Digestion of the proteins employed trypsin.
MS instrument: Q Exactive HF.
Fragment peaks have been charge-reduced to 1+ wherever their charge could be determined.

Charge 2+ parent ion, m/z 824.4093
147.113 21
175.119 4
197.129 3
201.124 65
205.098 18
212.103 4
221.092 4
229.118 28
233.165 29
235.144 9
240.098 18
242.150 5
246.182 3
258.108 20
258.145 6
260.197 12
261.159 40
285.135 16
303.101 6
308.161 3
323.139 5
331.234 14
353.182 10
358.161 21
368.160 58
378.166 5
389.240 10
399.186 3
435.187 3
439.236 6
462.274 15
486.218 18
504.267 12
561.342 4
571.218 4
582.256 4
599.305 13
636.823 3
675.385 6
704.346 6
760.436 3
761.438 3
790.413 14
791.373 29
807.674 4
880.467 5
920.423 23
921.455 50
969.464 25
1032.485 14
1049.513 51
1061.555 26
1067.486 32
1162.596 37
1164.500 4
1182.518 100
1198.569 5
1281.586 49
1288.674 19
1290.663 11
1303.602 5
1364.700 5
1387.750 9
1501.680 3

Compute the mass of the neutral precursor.
(m/z − 1.00728) × 2 = 1646.804 Da.

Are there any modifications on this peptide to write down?
No.

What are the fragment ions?
147.113 y1; 201.124 a2; 229.118 b2; 260.197 y2; 331.234 y3; 358.161 b3; 462.274 y4; 486.218 b4; 561.342 y5; 599.305 b5; 636.823 y11-H2O 2+; 675.385 y6; 790.413 y7; 921.455 y8; 1032.485 y9-NH3; 1049.513 y9; 1162.596 y10; 1290.663 y11

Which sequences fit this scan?
DIEQLQMDNVMAIK
Est. probability: 0.99

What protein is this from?
HMG box transcription factor BBX (Bbx, Q8VBW5), residues 371 to 384.